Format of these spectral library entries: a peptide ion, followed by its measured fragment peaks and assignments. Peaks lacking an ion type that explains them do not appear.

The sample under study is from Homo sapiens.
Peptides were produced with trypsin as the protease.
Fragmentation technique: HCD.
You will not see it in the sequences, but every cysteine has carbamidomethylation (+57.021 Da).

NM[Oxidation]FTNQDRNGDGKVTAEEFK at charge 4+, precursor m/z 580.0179
120.081 51 immonium F
129.103 100 y1-H2O+
130.087 23 y1-NH3+
147.113 47 y1+
186.124 25 internal GK
198.088 23 b2-CH4SO+
216.098 12 internal TN
262.086 53 b2+
294.182 56 y2+
405.212 16 y3-H2O+
423.224 14 y3+
504.774 15 y9++
552.269 22 y4+
623.307 42 y5+
636.974 12 y17+++
724.353 100 y6+
823.421 51 y7+
How sure: 99%

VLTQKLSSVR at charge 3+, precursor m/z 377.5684
175.119 21 y1+
185.165 64 a2+
213.160 14 b2+
230.114 28 internal TQ
345.220 13 y6++
361.219 15 y3+
400.242 20 y7-H2O++
400.737 18 y7-NH3++
448.252 62 y4+
450.767 7 y8-H2O++
459.772 57 y8++
471.291 7 internal LTQK
507.309 16 y9-H2O++
516.316 27 y9++
561.336 96 y5+
689.431 100 y6+
817.490 19 y7+
How sure: 99%

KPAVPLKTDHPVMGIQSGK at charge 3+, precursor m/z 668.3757
101.108 12 a1+
110.072 18 immonium H
129.102 74 y1-H2O+
147.113 16 y1+
169.097 53 internal PA
204.134 15 y2+
226.155 19 b2+
268.166 36 internal PAV
279.181 14 b3-H2O+
291.166 26 y3+
339.238 10 internal PLK
396.260 34 b4+
458.749 24 y9++
544.318 13 b10++
589.331 13 y6+
625.676 18 y18+++
662.371 18 precursor-H2O+++
662.702 27 precursor-NH3+++
692.372 29 internal PLKTDH
720.370 34 y7+
795.424 12 y15-H2O++
804.432 100 y15++
819.437 11 y8+
853.968 14 y16++
889.488 16 y17++
916.492 55 y9+
938.010 43 y18++
1053.548 12 y10+
How sure: 99%

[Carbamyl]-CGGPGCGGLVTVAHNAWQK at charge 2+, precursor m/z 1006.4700
176.049 13 a1+
204.043 25 b1+
257.160 13 y2-H2O+
258.145 38 y2-NH3+
261.065 14 b2+
275.081 30 internal GCG
275.172 34 y2+
315.112 30 internal PGC
315.143 16 internal WQ
318.088 40 b3+
372.134 22 internal GPGC
394.183 14 internal AHNA
429.155 61 internal PGCGG
461.250 26 y3+
532.290 30 y4+
542.240 26 internal PGCGGL
646.329 46 y5+
783.386 72 y6+
847.930 23 y16++
854.426 88 y7+
953.494 29 y8+
1054.549 100 y9+
1153.617 53 y10+
1323.706 30 y12+
1380.734 38 y13+
How sure: 99%

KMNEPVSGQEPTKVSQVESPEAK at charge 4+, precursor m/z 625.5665
129.103 15 y1-H2O+
186.088 5 internal GQ
216.099 5 internal SQ
218.151 17 y2+
327.205 5 internal PTK
426.272 6 internal PTKV
444.247 22 y4+
467.256 7 y13+++
486.230 5 b9++
503.231 34 b4+
531.279 28 y5+
598.285 5 internal PVSGQE
600.284 17 b5+
641.363 6 internal PTKVSQ
651.849 7 y12++
660.324 31 y6+
691.872 5 y13-NH3++
699.351 37 b6+
700.375 100 y13++
755.897 16 y14-H2O++
756.395 16 y14-NH3++
759.385 25 y7+
764.902 6 y14++
786.387 18 b7+
843.397 6 b8+
857.429 5 y16++
870.945 6 b16++
900.957 6 y17++
971.471 20 b9+
974.487 20 y9+
1073.557 12 y10+
1100.502 6 b10+
How sure: 99%